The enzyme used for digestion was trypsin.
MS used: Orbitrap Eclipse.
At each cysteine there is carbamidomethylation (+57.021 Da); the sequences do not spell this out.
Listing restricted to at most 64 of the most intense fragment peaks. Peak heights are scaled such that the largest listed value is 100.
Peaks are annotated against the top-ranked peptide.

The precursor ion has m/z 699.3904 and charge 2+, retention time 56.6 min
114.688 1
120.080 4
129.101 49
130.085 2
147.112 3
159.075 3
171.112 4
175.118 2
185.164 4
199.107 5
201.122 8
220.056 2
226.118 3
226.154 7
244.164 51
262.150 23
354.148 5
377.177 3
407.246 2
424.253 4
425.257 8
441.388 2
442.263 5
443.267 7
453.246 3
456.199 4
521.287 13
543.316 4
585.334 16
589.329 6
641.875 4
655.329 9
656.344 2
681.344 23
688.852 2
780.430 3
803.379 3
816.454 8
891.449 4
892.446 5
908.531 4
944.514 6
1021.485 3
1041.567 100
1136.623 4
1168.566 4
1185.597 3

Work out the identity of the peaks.
175.118 y(1); 262.150 y(2); 377.177 y(3); 589.329 y(5); 816.454 y(7); 944.514 y(8); 1041.567 y(9); 521.287 y(9) 2+; 585.334 y(10) 2+; 641.875 y(11) 2+; 1136.623 b(10); 201.122 a(2); 226.118 internal-PQ; 226.154 internal-KP; 453.246 internal-PQNL

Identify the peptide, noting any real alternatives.
1. DIKPQNLLVDSR (0.99)